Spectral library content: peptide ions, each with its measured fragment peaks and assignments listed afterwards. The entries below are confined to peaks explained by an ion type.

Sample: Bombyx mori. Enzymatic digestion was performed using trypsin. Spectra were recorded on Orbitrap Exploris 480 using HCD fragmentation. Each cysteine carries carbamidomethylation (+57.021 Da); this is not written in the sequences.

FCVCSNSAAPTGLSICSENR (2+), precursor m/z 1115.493
175.1201	5	y1
232.1136	2	internal-CV-CO
248.0714	1	internal-CS
260.1082	4	internal-CV
280.1132	3	a2
289.1633	6	y2
308.1082	22	b2
362.1129	2	internal-CSN
407.1768	9	b3
418.2090	2	y3
420.1389	4	internal-CVC
505.2413	6	y4
567.2099	3	b4
665.2715	12	y5
768.2858	1	b6
778.3550	6	y6
855.3199	2	b7
865.3895	18	y7
909.3332	2	b8-NH3
926.3505	2	b8
978.4802	3	y8
980.3683	3	b9-NH3
997.3964	3	b9
1035.4967	9	y9
1136.5398	3	y10
1215.5859	5	y11-H2O
1216.5724	5	y11-NH3
1233.5986	100	y11
1286.6208	1	y12-H2O
1287.6119	2	y12-NH3
1304.6357	34	y12
1375.6749	16	y13
1462.6974	14	y14
1559.7277	2	y15-NH3
1576.7468	8	y15
1646.7412	2	y16-NH3
1663.7887	12	y16
1806.7798	2	y17-NH3
1823.8131	11	y17
1922.8887	3	y18
Match confidence: 99%